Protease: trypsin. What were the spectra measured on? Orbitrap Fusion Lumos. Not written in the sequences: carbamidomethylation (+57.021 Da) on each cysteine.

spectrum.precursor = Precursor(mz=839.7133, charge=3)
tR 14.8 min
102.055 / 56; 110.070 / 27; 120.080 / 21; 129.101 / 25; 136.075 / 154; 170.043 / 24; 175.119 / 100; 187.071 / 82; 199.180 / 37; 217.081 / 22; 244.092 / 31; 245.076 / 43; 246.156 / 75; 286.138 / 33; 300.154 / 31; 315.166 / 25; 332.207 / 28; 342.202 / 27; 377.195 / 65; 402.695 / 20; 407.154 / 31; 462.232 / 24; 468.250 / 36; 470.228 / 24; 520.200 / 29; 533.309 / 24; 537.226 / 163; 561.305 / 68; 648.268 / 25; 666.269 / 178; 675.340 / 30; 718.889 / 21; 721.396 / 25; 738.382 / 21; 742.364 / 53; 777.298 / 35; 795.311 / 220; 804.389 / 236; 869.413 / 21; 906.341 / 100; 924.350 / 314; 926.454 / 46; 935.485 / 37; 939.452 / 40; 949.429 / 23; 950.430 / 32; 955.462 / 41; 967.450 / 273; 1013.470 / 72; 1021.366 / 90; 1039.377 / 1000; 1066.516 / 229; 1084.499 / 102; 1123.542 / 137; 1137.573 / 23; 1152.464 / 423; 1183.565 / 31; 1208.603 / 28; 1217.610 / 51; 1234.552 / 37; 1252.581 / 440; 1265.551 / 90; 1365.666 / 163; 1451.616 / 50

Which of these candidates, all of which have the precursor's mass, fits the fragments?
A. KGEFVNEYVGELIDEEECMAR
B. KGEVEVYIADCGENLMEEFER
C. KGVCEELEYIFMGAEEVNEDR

Result: A, KGEFVNEYVGELIDEEECMAR.

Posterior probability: 99%
Labelled peaks: 175.119 is y1 | 246.156 is y2 | 377.195 is y3 | 537.226 is y4 | 666.269 is y5 | 795.311 is y6 | 924.350 is y7 | 1039.377 is y8 | 520.200 is y8++ | 1152.464 is y9 | 1265.551 is y10 | 1451.616 is y12 | 315.166 is b3 | 462.232 is b4 | 561.305 is b5 | 675.340 is b6 | 804.389 is b7 | 402.695 is b7++ | 967.450 is b8 | 1066.516 is b9 | 1123.542 is b10 | 1252.581 is b11 | 1365.666 is b12 | 777.298 is y6-H2O | 906.341 is y7-H2O | 1021.366 is y8-H2O | 949.429 is b8-H2O | 950.430 is b8-NH3 | 533.309 is a5 | 939.452 is a8 | 187.071 is int GE | 217.081 is int DE-CO | 244.092 is int NE | 245.076 is int DE | 286.138 is int VGE | 300.154 is int GEL | 342.202 is int LID | 407.154 is int NEY | 102.055 is immonium E | 120.080 is immonium F | 136.075 is immonium Y